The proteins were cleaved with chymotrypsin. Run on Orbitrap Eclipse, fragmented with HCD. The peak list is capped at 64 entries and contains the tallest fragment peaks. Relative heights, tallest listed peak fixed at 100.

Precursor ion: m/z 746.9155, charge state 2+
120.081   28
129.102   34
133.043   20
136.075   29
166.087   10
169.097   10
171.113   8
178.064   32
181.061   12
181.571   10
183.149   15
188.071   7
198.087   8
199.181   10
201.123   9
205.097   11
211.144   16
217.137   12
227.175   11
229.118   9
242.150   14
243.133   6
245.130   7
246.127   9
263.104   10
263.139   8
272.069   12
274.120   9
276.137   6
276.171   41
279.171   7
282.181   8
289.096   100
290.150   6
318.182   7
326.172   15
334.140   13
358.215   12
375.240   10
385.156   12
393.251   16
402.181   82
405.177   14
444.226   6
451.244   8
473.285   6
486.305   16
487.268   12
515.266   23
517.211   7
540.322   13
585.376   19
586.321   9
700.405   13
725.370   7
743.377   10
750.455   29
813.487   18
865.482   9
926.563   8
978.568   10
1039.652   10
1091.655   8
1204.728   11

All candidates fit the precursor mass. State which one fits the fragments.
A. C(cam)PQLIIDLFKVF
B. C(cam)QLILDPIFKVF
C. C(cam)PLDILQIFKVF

Option B. b and y ion matches: 3 for A, 12 for B and 3 for C.

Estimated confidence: very high, 99%
Fragment ions: 166.087 (y1), 393.251 (y3), 540.322 (y4), 750.455 (y6), 865.482 (y7), 978.568 (y8), 1091.655 (y9), 1204.728 (y10), 289.096 (b2), 402.181 (b3), 515.266 (b4), 743.377 (b6), 375.240 (y3-H2O), 272.069 (b2-NH3), 385.156 (b3-NH3), 725.370 (b6-H2O), 133.043 (a1), 487.268 (a4), 183.149 (internal PI-CO), 199.181 (internal LI-CO), 201.123 (internal LD-CO), 211.144 (internal PI), 227.175 (internal LI), 229.118 (internal LD), 242.150 (internal QL), 276.171 (internal FK), 326.172 (internal LDP), 358.215 (internal PIF), 486.305 (internal PIFK), 585.376 (internal PIFKV), 120.081 (F immonium)